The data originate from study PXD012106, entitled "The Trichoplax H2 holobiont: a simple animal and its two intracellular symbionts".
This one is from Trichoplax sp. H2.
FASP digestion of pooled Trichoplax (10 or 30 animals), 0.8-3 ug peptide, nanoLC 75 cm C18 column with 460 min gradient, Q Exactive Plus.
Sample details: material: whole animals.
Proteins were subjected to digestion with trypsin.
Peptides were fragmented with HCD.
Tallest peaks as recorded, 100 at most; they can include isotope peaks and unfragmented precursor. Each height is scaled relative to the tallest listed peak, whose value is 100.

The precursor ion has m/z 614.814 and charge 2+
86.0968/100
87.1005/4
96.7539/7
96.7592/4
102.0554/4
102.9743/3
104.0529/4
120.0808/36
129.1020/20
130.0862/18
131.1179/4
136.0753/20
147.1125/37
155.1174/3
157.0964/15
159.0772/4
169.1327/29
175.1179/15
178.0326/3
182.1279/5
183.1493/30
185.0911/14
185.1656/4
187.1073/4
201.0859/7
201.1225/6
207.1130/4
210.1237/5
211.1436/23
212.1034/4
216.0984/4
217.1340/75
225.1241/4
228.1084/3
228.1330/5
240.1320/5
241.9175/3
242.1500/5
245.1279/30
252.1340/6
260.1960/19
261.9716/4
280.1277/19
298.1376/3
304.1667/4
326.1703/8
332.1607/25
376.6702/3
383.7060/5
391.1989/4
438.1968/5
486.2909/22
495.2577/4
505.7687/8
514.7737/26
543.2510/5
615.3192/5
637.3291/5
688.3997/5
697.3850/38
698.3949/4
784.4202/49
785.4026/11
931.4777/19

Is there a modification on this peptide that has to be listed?
Yes, the peptide is modified: acetylation on the N-terminus.

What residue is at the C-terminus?
Lysine, i.e. K.

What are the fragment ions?
y1 +K 147.11
y2 +I 260.20
y4 +PE 486.29
y6 +PN 697.39
y7 +S 784.42
y8 +F 931.48
y9++ +P 514.77
b2 +[Acetyl]-AS 201.09
b3 +P 298.14
y1-H2O 129.10
y1-NH3 130.09
y7-H2O++ 383.71
y9-H2O++ 505.77
b3-H2O 280.13
SP-CO internal 157.10
SP internal 185.09
PN internal 212.10
PF-CO internal 217.13
PF internal 245.13
SPF internal 332.16
PNPE internal 438.20
PFSPN internal 543.25
imm(L/I) 86.10
imm(E) 102.06
imm(F) 120.08
imm(L/I) M+1 87.10
y6 M+1 698.39

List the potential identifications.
{"[Acetyl]-ASPFSPNPEIK": "99%"}

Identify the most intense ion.
The peak at m/z 86.0968 is imm(L/I): the immonium ion of leucine or isoleucine.

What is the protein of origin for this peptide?
Aldehyde dehydrogenase domain-containing protein (TRIADDRAFT_37388, B3RSM8, Trichoplax adhaerens), residues 2 to 12.